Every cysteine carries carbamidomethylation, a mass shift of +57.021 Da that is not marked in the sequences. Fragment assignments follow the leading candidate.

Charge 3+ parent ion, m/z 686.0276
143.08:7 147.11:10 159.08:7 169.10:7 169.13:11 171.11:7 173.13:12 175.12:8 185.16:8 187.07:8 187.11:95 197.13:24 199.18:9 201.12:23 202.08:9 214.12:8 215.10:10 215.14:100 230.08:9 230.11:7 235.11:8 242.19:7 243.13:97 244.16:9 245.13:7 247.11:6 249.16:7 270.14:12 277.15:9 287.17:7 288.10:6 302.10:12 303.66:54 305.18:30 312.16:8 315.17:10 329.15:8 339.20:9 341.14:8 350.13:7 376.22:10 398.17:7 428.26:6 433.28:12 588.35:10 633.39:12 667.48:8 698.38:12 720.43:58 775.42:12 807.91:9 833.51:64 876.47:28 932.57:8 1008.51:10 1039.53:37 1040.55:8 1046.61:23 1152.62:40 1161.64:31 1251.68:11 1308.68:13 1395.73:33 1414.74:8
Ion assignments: 147.11 (y1); 305.18 (y3); 433.28 (y4); 633.39 (y6); 720.43 (y7); 833.51 (y8); 932.57 (y9); 1046.61 (y10); 1161.64 (y11); 1395.73 (y13); 698.38 (y13 2+); 243.13 (b2); 187.11 (y2-NH3); 287.17 (y3-H2O); 215.14 (a2); 159.08 (int. TG); 173.13 (int. LS-CO); 201.12 (int. LS); 202.08 (int. DN-CO); 214.12 (int. NV); 230.08 (int. DN); 235.11 (int. SF); 242.19 (int. LK); 329.15 (int. DNV); 350.13 (int. SFD)
Best candidate: LELSSMSFDNVLSSLKTGK
Match probability: 99%
Not ruled out: -
Modifications: none; Molecular formula: C89H150N22O31S; Cleavages seen: 11 of 18; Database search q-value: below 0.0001; Organism: Streptococcus mutans; Observed mass: 2055.061 Da; Order not fixed by the main ion series: L1-E2, L3-M6, S7-F8, S14-L15, T17-G18

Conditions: Source organism: Streptococcus mutans serotype C. Recorded for this sample: material: cytoplasmic membrane; medium: Terleckyj defined medium; genotype: wild type. Proteolysis: trypsin. Instrument = Q Exactive HF.